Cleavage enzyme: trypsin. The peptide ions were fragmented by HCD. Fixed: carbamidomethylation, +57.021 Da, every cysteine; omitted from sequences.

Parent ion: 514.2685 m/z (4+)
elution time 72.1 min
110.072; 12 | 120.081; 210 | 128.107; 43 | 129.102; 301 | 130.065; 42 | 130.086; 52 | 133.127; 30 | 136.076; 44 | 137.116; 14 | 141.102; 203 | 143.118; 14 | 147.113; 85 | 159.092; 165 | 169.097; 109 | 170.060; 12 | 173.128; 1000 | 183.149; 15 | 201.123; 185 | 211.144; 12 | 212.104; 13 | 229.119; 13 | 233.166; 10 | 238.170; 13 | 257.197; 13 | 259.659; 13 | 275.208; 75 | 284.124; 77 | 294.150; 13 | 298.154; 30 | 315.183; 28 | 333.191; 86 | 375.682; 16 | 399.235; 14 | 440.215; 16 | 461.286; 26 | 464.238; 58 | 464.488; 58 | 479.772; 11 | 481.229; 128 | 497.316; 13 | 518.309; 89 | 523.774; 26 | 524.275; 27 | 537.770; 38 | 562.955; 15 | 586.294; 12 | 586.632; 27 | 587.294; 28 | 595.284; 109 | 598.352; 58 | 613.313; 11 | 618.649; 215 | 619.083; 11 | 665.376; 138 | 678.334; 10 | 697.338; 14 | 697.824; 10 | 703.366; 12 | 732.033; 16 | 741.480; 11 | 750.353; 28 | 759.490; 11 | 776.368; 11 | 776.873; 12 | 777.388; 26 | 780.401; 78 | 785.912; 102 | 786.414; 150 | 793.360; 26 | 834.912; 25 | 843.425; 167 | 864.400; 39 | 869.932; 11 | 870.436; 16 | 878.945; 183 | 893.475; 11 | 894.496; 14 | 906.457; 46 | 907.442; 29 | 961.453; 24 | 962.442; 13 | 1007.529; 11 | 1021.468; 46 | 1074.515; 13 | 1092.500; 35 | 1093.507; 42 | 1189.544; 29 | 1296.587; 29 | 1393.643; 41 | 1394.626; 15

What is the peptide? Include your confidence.
SLPADFRYPNLDFGWKK (confidence 99%)

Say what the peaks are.
a2 at 173.128, y1-H2O at 129.102, y15+++ at 618.649, immonium F at 120.081, int(PA-CO) at 141.102, b2 at 201.123, y14++ at 878.945, y13++ at 843.425, immonium W at 159.092, y12++ 13C at 786.414, y5 at 665.376, int(PA) at 169.097, y12++ at 785.912, y4 at 518.309, y5++ at 333.191, y1 at 147.113, y6 at 780.401, int(PAD) at 284.124, y2 at 275.208, y15++++ 13C at 464.488, y15++++ at 464.238, y1-NH3 at 130.086, immonium Y at 136.076, int(PADFR) at 587.294, int(WK) at 315.183, int(PADFRY) at 750.353, y3 at 461.286, y13-NH3++ at 834.912, y14-NH3++ at 870.436, int(PNLD) at 440.215, int(LP-CO) at 183.149, y4++ at 259.659, int(PN) at 212.104, int(LD) at 229.119, y2-H2O at 257.197, int(LP) at 211.144, y14+++ at 586.294, y11-H2O++ at 703.366, y14-H2O++ at 869.932, y8 at 1007.529